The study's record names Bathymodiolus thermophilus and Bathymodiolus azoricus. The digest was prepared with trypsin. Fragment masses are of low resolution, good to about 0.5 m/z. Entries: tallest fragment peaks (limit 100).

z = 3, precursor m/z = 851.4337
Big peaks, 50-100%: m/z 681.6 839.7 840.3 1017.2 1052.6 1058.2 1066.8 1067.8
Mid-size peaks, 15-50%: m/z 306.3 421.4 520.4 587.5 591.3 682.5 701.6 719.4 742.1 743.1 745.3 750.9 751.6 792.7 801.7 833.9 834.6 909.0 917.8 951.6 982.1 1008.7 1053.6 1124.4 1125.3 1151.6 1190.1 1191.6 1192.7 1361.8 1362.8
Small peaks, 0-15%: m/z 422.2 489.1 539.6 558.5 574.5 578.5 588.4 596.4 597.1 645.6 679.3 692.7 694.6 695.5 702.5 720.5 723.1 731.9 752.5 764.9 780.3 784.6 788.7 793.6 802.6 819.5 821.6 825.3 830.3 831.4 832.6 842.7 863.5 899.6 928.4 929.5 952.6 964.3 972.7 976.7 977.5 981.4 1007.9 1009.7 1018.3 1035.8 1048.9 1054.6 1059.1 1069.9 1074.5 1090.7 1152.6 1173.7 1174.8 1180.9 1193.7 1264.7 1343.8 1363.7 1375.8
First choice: ELHISDPAINTPIVTTMQAVDMR
How sure: confident, 99%
Modifications: none | Intensity explained: 53% | Bond coverage: 14 of 22 | Precursor neutral mass: 2551.279 Da | Order taken from the database: E1-D6, P7-A8, T16-M17, M22-R23
Assignments: 306.3 is y2; 421.4 is y3; 422.2 is y3 M+1; 489.1 is b9++; 520.4 is y4; 587.5 is b11-H2O++; 591.3 is y5; 596.4 is b11++; 681.6 is y12++; 695.5 is b6; 701.6 is b13++; 719.4 is y6; 720.5 is y6 M+1; 723.1 is y13-H2O++; 731.9 is y13++; 742.1 is b14-H2O++; 750.9 is b14++; 792.7 is b15-H2O++; 801.7 is b15++; 863.5 is b8; 917.8 is b17++; 929.5 is y17++; 951.6 is y8; 952.6 is y8 M+1; 972.7 is b18-H2O++; 976.7 is b9; 1017.2 is b19++; 1052.6 is y9; 1053.6 is y9 M+1; 1066.8 is b20++; 1090.7 is b10; 1124.4 is b21++; 1151.6 is y10; 1152.6 is y10 M+1; 1173.7 is b11-H2O; 1174.8 is b11-H2O M+1; 1191.6 is b11; 1192.7 is b11 M+1; 1264.7 is y11; 1343.8 is y12-H2O; 1361.8 is y12; 1362.8 is y12 M+1